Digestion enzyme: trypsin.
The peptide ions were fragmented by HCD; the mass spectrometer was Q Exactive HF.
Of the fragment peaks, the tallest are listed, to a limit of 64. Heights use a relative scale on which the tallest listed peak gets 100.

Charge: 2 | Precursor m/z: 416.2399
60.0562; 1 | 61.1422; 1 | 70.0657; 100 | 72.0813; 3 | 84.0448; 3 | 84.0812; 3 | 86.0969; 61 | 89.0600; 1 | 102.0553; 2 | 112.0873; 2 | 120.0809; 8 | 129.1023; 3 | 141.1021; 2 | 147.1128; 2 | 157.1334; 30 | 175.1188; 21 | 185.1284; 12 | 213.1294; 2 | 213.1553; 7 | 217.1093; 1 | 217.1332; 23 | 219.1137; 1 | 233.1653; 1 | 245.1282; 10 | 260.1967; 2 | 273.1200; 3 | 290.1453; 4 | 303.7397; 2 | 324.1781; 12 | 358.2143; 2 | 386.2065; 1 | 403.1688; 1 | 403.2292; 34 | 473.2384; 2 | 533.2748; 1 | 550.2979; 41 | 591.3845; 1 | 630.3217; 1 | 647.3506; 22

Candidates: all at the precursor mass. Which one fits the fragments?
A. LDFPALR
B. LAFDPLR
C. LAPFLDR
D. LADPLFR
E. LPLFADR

Answer: C, LAPFLDR.

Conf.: 0.99
Fragment assignments:
- imm P, 70.07
- imm L/I, 86.10
- imm R-NH3, 112.09
- imm F, 120.08
- a2, 157.13
- y1, 175.12
- b2, 185.13
- int. PF-CO, 217.13
- int. PF, 245.13
- y2-NH3, 273.12
- y2, 290.15
- y5^2, 324.18
- int. PFL, 358.21
- y3-NH3, 386.21
- y3, 403.23
- int. PFLD, 473.24
- y4-NH3, 533.27
- y4, 550.30
- y5-NH3, 630.32
- y5, 647.35